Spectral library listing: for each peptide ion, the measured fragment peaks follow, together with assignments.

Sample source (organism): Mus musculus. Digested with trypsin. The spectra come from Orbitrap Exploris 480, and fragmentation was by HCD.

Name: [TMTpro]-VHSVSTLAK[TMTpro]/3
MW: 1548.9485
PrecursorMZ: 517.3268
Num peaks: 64
120.0816 222
156.0779 53
159.1139 116 int SV-CO
171.0775 63
175.1200 72
187.1090 63 int SV
187.1452 99
225.0999 61 int HS
230.1720 179
233.1821 75
251.1606 260
256.1537 54
257.1788 179
265.1584 420
271.1766 939 b2++
277.0876 51
291.6901 142
299.6873 56
300.6954 297
305.2161 281 cleaved tag
305.6875 856 b3-H2O++
306.6772 218
314.6929 979 b3++
338.6765 250
341.2244 220
350.2299 271
355.2220 311 b4-H2O++
357.2014 51
364.2275 212 b4++
371.1991 140
376.2898 110 a1+
388.2911 72
389.2015 49
389.7336 48
392.2487 228
398.7385 378 b5-H2O++
403.1987 154
404.2855 841 b1+
407.7437 195 b5++
418.3016 107
427.2496 64
430.7367 52
431.2526 57
440.2573 255
449.2624 126 b6-H2O++
451.3230 946 y1+
501.3143 95
513.3504 67 a2+
522.3608 999 y2+
528.2522 80
529.3091 317
541.3456 346 b2+
598.3930 382
600.3841 54 a3+
610.3678 106 b3-H2O+
628.3778 229 b3+
635.4454 314 y3+
727.4477 76 b4+
736.4936 135 y4+
741.3901 50
745.4617 140
787.5063 55
823.5266 291 y5+
874.5058 83
Conf.: secure, 99%

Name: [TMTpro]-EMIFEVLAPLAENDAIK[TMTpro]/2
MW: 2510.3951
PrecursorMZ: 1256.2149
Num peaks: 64
120.0817 113 immonium F
138.0560 74
147.0451 78
175.1200 329
183.1505 107 int PL-CO
211.1457 76 int PL
230.1720 272
233.1820 60
248.1960 68
282.1834 82 int LAP
305.2158 247 cleaved tag
388.2902 87
390.3068 65
405.2603 74
406.2648 112 a1+
411.2266 96 int PLAE
418.3015 209
421.1563 62
434.2602 468 b1+
451.3229 840 y1+
492.1953 82
508.3446 72
531.3868 244
537.3062 81 a2+
564.4079 245 y2+
565.3016 687 b2+
635.4457 347 y3+
647.3895 121
650.3915 179 a3+
678.3859 526 b3+
686.4606 429
734.4246 106
741.5235 63
750.4731 128 y4+
797.4615 108 a4+
825.4582 289 b4+
828.5570 69
864.5186 93 y5+
914.5773 60
926.5045 92 a5+
948.5214 302
954.4999 861 b5+
993.5612 106 y6+
1025.5692 86 a6+
1053.5688 639 b6+
1064.5986 127 y7+
1120.6158 60
1139.6620 62
1166.6527 331 b7+
1167.6571 404 b7+ isotope
1237.6910 273 b8+
1238.6914 372 b8+ isotope
1274.7374 473 y9+
1275.7380 484 y9+ isotope
1345.7771 104 y10+
1346.7743 176
1356.7954 141
1459.8656 102
1461.8401 63
1557.9341 83 y12+
1566.9329 999
1681.9612 104
1868.0681 93
2359.3083 60
Conf.: secure, 99%

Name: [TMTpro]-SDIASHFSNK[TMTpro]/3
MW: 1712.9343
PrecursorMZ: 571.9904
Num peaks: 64
120.0816 163 immonium F
179.0941 75
197.1048 131 int SH-CO
207.0893 35 int SH-H2O
207.1143 28
208.0732 28
214.1025 51
225.0999 126 int SH
230.1721 81
232.1790 33
233.1822 68
233.1886 28
242.0977 55
257.1417 85 int HF-CO
285.1369 102 int HF
296.1375 26 int ASH
305.2163 151 cleaved tag
346.7057 27
372.1695 54 int SHF
388.2901 118
389.7201 32
392.2498 47 b1+
435.2472 35
444.2527 183
449.2456 138 b6-H2O++
451.3232 290 y1+
458.2500 120 b6++
459.7631 29 y5-H2O++
468.7694 32 y5++
491.2619 23
507.2773 584 b2+
512.2862 27 y6++
531.7850 48 b7++
548.3405 25 y2-NH3+
565.3674 204 y2+
592.3678 65 a3+
614.3895 27
620.3624 393 b3+
651.3975 36
652.3999 819 y3+
663.4064 59 a4+
691.4002 610 b4+
705.8784 25
726.3593 25
748.4236 36
750.4372 187 a5+
755.3564 29
760.4224 512 b5-H2O+
768.9029 26
769.4045 37
776.9130 48
777.4133 74
778.4332 999 b5+
779.9200 26
781.4610 35 y4-H2O+
799.4695 472 y4+
887.4973 66 a6+
915.4941 71 b6+
936.5302 41 y5+
1023.5638 43 y6+
1094.5991 26 y7+
1391.6771 35
1393.6787 48
1397.6908 27
Conf.: secure, 99%